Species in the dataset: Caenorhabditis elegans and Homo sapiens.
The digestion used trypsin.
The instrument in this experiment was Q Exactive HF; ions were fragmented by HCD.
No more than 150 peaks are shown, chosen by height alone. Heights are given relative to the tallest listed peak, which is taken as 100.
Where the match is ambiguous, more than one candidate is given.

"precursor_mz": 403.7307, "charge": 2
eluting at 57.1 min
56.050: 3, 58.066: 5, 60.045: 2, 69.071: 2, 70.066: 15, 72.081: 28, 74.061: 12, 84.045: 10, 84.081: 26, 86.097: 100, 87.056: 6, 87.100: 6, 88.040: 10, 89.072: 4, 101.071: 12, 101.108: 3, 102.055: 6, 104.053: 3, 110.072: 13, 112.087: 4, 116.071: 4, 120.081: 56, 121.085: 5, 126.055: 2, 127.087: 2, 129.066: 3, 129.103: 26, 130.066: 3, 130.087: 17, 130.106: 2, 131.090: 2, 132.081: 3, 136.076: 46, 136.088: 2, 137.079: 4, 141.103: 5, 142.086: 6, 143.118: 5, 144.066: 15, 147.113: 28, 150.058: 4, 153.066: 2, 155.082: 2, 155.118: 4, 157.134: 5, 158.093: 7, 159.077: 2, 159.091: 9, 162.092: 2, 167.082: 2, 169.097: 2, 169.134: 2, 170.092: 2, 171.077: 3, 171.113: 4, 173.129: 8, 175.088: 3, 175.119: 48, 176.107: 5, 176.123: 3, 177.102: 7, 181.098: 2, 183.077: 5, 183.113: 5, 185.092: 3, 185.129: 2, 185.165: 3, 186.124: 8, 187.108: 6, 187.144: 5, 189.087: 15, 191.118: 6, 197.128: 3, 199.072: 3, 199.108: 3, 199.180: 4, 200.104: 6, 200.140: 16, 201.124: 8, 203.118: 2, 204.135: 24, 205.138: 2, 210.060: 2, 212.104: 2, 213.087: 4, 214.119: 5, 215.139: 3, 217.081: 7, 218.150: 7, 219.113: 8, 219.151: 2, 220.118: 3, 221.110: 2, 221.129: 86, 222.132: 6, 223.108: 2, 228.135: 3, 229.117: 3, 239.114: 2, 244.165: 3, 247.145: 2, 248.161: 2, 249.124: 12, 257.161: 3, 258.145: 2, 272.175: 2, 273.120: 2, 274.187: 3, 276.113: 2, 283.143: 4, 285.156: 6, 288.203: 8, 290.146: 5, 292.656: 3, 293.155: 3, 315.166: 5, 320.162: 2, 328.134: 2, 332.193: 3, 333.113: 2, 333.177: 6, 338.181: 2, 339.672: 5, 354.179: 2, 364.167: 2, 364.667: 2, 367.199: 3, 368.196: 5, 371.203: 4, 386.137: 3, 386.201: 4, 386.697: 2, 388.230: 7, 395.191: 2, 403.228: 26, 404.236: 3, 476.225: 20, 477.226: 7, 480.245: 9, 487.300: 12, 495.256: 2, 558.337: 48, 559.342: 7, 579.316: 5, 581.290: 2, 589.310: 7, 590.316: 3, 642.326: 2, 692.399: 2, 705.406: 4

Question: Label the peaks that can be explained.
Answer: immonium V at 72.081, a1 at 74.061, immonium N at 87.056, immonium R-NH3 at 112.087, immonium F at 120.081, immonium F iso1 at 121.085, y1-NH3 at 158.093, y1 at 175.119, y1 iso1 at 176.123, a2 at 221.129, a2 iso1 at 222.132, b2 at 249.124, y2-NH3 at 257.161, y2 at 274.187, internal AVN at 285.156, b3 at 320.162, y3-NH3 at 371.203, y3 at 388.230, y4 at 487.300, y5 at 558.337, y5 iso1 at 559.342, y6 at 705.406

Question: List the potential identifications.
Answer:
1) TFAVNVR (0.99)

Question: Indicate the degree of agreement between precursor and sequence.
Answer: The expected m/z is 403.7296, making the error +2.7 ppm.

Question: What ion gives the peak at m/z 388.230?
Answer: m/z 388.230 corresponds to y3, i.e. the last 3 residues (NVR), charge 1+.

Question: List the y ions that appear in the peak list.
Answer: y1, y2, y3, y4, y5 and y6.

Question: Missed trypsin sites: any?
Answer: The peptide contains none.